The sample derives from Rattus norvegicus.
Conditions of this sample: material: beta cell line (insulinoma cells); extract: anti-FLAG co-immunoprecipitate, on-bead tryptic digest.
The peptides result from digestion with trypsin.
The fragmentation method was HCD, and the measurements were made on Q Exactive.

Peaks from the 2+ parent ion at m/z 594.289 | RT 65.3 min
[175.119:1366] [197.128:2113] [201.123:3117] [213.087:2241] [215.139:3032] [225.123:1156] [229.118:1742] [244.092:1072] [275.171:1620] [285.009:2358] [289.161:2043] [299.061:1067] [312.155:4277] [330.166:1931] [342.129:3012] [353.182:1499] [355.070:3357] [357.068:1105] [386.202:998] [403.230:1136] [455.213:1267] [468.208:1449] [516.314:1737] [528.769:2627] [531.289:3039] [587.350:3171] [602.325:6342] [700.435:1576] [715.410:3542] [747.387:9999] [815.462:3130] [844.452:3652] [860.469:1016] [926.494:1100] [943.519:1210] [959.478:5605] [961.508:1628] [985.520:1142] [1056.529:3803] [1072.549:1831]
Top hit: MPDELALENR [99%]
Modified residues: none
Chemical formula: C49H82N14O18S
Share of listed intensity explained: 37%
Backbone bonds with an ion: 8 of 9
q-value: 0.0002
From protein: La ribonucleoprotein 4 (Larp4, A0A8I6ABX4)
Location: 490-499
Species: Rattus norvegicus
Observed mass: 1186.563 Da
Order not shown by the fragments: L7-E8
Assigned peaks: y_1 175.119; y_2 289.161; internal PDE 342.129; internal PDEL 455.213; y_9 2+ 528.769; y_4 531.289; y_5 602.325; y_6 715.410; y_7 844.452; y_8 959.478; y_9 1056.529